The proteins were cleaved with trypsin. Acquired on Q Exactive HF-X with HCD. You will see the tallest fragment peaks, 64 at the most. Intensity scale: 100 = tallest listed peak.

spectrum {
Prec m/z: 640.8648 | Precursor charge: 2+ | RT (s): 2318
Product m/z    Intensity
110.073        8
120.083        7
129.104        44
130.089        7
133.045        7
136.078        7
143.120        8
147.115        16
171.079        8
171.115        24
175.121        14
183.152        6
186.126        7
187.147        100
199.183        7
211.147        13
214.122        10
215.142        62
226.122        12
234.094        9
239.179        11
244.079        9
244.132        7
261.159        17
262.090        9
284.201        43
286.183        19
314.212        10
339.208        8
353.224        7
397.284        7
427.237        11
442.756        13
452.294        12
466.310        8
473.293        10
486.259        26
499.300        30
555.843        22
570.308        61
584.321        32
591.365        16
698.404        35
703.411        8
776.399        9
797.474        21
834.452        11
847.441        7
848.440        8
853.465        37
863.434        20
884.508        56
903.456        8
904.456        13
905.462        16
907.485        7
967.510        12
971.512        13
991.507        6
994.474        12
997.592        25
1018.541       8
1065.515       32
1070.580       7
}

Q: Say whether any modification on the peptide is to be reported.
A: None to report.

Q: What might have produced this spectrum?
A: IPVHMVETINK, high

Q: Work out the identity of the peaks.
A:
| m/z | ion |
|---|---|
| 110.073 | imm H |
| 129.104 | y1-H2O |
| 130.089 | y1-NH3 |
| 147.115 | y1 |
| 183.152 | a2 |
| 211.147 | b2 |
| 244.132 | y2-NH3 |
| 261.159 | y2 |
| 486.259 | y8²⁺ |
| 584.321 | y10²⁺ |
| 703.411 | y6 |
| 834.452 | y7 |
| 907.485 | b8 |
| 971.512 | y8 |
| 1070.580 | y9 |
Apparently also in the isolation window: TIAMSSTDGLQR/2 at m/z 640.33, with y1 175.121, b2 215.142, b3 286.183, y4 473.293, y7 776.399, y8 863.434, y9 994.474, y10 1065.515